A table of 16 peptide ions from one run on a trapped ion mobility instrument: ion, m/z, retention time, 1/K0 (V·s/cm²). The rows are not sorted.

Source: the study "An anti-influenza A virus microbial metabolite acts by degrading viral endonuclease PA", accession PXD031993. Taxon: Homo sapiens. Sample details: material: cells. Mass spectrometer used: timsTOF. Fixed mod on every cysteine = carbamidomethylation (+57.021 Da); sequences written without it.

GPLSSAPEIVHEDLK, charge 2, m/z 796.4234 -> 1/K0 1.059, RT 42.1 min
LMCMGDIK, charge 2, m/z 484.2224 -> 1/K0 0.827, RT 32.5 min
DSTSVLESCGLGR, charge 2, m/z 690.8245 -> 1/K0 0.975, RT 35.4 min
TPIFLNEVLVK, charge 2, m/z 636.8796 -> 1/K0 0.960, RT 68.9 min
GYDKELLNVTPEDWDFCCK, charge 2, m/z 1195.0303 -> 1/K0 1.320, RT 64.5 min
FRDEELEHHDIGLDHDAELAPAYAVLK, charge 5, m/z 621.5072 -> 1/K0 0.899, RT 52.2 min
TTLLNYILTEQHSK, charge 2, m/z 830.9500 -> 1/K0 1.134, RT 61.9 min
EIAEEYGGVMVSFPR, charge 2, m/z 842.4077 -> 1/K0 1.177, RT 61.7 min
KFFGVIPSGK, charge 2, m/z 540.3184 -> 1/K0 0.905, RT 37.7 min
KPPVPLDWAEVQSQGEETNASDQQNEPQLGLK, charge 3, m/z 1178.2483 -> 1/K0 1.112, RT 59.7 min
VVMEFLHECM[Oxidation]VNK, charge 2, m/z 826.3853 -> 1/K0 1.098, RT 40.6 min
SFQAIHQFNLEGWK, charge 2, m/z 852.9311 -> 1/K0 1.106, RT 56.6 min
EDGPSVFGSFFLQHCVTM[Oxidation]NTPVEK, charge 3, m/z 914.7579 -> 1/K0 1.006, RT 71.5 min
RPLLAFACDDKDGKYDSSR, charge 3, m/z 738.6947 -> 1/K0 0.952, RT 27.1 min
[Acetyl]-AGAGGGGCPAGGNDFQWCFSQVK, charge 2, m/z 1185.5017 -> 1/K0 1.258, RT 66.0 min
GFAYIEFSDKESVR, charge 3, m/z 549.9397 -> 1/K0 0.839, RT 45.9 min